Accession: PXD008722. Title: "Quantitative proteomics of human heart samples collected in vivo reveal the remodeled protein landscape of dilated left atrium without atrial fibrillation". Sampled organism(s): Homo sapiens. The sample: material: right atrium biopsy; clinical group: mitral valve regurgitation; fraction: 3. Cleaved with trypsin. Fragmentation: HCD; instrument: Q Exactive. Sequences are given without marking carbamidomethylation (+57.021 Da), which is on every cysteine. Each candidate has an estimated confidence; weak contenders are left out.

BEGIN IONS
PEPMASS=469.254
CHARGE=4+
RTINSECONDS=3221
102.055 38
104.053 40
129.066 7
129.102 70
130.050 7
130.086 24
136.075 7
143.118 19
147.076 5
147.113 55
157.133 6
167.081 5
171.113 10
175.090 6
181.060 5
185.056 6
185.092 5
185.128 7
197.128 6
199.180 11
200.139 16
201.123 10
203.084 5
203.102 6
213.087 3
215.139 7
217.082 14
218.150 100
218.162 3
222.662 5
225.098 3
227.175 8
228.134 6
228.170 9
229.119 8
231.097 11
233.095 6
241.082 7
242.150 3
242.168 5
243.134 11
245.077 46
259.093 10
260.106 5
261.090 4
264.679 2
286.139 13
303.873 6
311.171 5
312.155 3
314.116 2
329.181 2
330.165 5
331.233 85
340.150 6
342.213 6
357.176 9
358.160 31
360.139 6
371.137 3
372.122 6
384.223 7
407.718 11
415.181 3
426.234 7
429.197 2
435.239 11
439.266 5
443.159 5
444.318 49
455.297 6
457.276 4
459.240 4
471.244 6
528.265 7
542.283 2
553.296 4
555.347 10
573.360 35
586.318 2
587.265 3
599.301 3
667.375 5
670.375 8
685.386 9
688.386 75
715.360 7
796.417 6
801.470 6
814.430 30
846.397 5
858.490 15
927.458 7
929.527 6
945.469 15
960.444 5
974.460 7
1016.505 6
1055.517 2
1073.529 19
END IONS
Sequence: VKNLTEEMAGLDEIIAK
Confidence in the match: secure
Modified residues: none | Molecular formula: C81H140N20O28S | Calculated monoisotopic mass: 1872.9867 Da | Neutral mass: 1872.987 Da
Marked peaks: 102.055 E immonium | 104.053 M immonium | 129.066 int(AG) | 129.102 y1-H2O | 130.086 y1-NH3 | 143.118 int(GL-CO) | 147.113 y1 | 157.133 int(IA-CO) | 171.113 int(GL) | 175.090 int(MA-CO) | 185.128 int(IA) | 197.128 int(LT-H2O) | 199.180 int(II-CO) | 200.139 y2-H2O | 201.123 y2-NH3 | 203.084 int(MA) | 203.102 int(TE-CO) | 213.087 int(TE-H2O) | 215.139 int(LT) | 217.082 int(DE-CO) | 218.150 y2 | 222.662 y4^2 | 227.175 int(II) | 228.134 int(NL) | 228.170 b2 | 229.119 int(LD) | 231.097 int(TE) | 233.095 int(EM-CO) | 241.082 int(EE-H2O) | 242.150 int(AGL) | 243.134 int(EI) | 245.077 int(DE) | 259.093 int(EE) | 260.106 int(MAG) | 261.090 int(EM) | 286.139 int(GLD) | 311.171 int(NLT-H2O) | 329.181 int(NLT) | 331.233 y3 | 340.150 int(LDE-H2O) | 342.213 b3 | 357.176 int(AGLD) | 358.160 int(LDE) | 360.139 int(TEE) | 407.718 b7^2 | 415.181 int(GLDE) | 444.318 y4 | 455.297 b4 | 457.276 int(KNLT) | 471.244 int(LDEI) | 528.265 b10-H2O^2 | 555.347 y5-H2O | 573.360 y5 | 667.375 b6-H2O | 670.375 y6-H2O | 685.386 b6 | 688.386 y6 | 796.417 b7-H2O | 801.470 y7 | 814.430 b7 | 858.490 y8 | 927.458 b8-H2O | 929.527 y9 | 945.469 b8 | 1016.505 b9 | 1055.517 b10-H2O | 1073.529 b10